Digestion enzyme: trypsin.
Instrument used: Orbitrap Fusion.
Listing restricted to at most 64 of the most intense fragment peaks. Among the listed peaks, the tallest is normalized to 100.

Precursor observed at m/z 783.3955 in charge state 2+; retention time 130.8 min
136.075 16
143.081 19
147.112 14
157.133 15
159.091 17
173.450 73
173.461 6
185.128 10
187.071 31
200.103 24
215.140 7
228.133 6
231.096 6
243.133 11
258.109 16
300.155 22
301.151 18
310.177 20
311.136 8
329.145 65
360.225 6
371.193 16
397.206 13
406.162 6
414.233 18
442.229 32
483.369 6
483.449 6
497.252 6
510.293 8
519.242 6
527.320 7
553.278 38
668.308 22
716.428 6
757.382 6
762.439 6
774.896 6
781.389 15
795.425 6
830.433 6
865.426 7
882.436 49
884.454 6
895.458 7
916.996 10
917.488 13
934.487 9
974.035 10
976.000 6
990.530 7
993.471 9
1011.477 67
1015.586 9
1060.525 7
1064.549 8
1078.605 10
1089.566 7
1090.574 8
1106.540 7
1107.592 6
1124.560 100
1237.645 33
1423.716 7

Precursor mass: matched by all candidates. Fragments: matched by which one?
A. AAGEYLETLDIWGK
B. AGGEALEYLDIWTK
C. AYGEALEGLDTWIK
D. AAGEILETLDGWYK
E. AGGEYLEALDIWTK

AAGEILETLDGWYK (D).

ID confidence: very strong
Matched peaks:
- y1, 147.112
- y2, 310.177
- y4, 553.278
- y5, 668.308
- y6, 781.389
- y7, 882.436
- y8, 1011.477
- y9, 1124.560
- y10, 1237.645
- y12, 1423.716
- b2, 143.081
- b3, 200.103
- b4, 329.145
- b5, 442.229
- y8-H2O, 993.471
- y9-H2O, 1106.540
- b4-H2O, 311.136
- a4, 301.151
- a5, 414.233
- internal-GE, 187.071
- internal-TL, 215.140
- internal-ET, 231.096
- internal-EI, 243.133
- internal-AGE, 258.109
- internal-GEI, 300.155
- internal-AGEI, 371.193
- immonium Y, 136.075
- immonium W, 159.091